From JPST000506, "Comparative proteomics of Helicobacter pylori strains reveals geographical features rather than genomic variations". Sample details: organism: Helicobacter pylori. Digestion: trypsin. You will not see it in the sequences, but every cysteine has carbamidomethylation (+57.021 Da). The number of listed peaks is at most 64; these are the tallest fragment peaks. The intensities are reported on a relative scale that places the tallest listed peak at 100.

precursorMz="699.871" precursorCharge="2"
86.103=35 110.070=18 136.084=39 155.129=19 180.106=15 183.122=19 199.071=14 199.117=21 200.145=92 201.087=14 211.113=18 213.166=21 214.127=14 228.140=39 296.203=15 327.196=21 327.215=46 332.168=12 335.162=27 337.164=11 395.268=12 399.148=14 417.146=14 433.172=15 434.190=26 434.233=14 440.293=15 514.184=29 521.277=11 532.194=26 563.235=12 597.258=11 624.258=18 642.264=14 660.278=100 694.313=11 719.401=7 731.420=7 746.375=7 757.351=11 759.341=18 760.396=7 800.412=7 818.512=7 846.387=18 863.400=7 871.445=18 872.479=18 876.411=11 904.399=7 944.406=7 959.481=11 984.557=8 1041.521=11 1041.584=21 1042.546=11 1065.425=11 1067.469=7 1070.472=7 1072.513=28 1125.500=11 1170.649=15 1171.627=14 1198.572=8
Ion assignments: 434.190 [y4], 563.235 [y5], 660.278 [y6], 759.341 [y7], 846.387 [y8], 959.481 [y9], 1072.513 [y10], 1171.627 [y11], 228.140 [b2], 327.196 [b3], 440.293 [b4], 417.146 [y4-17], 642.264 [y6-18], 211.113 [b2-17], 818.512 [b8-18], 200.145 [a2], 399.148 [internal PEGD], 514.184 [internal PEGDD]
Candidate sequences:
1. NIVLLSVPEGDDK (0.99)
Modified residues: none | Chemical formula: C61H103N15O22 | Monoisotopic mass: 1397.7402 Da | Explained intensity: 42% | Cleavages seen: 8 of 12 | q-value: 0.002 | Taxon: Helicobacter pylori | Precursor neutral mass: 1397.727 Da | Peptide ends: one end was not made by the enzyme | Residues whose order the peaks leave open: N1-I2, G10-K13